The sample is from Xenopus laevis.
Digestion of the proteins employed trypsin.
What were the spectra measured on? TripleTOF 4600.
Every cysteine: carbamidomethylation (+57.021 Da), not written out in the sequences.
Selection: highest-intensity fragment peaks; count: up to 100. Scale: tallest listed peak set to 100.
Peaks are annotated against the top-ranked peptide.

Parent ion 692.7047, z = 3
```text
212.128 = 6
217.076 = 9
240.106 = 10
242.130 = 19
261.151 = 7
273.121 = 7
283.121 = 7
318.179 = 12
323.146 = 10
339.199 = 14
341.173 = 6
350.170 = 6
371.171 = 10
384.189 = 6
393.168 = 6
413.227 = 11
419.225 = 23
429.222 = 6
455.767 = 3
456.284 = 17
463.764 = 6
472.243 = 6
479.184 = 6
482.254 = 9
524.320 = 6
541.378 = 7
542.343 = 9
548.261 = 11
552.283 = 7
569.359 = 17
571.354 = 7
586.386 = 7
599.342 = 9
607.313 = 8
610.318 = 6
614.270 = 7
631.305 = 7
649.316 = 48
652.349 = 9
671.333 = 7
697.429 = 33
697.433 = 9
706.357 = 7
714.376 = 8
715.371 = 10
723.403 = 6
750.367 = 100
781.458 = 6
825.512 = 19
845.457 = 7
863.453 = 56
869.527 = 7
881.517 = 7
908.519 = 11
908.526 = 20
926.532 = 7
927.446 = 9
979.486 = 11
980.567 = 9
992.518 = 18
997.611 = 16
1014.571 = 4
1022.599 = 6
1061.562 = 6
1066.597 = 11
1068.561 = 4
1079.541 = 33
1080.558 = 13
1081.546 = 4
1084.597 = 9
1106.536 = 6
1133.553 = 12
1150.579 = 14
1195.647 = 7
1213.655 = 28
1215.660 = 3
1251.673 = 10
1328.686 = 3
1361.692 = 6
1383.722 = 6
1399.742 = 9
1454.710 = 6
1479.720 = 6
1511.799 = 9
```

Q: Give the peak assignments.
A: 261.151 y2 | 318.179 y3 | 419.225 y4 | 548.261 y5 | 649.316 y6 | 750.367 y7 | 863.453 y8 | 1079.541 y10 | 1150.579 y11 | 456.284 b4 | 569.359 b5 | 697.429 b6 | 926.532 b8 | 463.764 b8^2+ | 1084.597 b10 | 1213.655 b11 | 607.313 b11^2+ | 631.305 y6-18 | 1133.553 y11-17 | 339.199 b3-18 | 908.519 b8-18 | 1066.597 b10-18 | 1195.647 b11-18 | 1511.799 b14-17 | 273.121 internal TGN

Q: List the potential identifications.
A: KLDVLQQTASEITTETGNK (99%)

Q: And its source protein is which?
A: 2,4-dienoyl-CoA reductase [(3E)-enoyl-CoA-producing], mitochondrial (decr1.L, A0A1L8FZF7), residues 88 to 106.

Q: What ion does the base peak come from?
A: m/z 750.367 is due to y7, that is, the last 7 residues (TTETGNK), charge 1+.

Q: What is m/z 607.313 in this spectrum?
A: m/z 607.313 is labelled b11^2+, which refers to the first 11 residues (KLDVLQQTASE), charge 2+.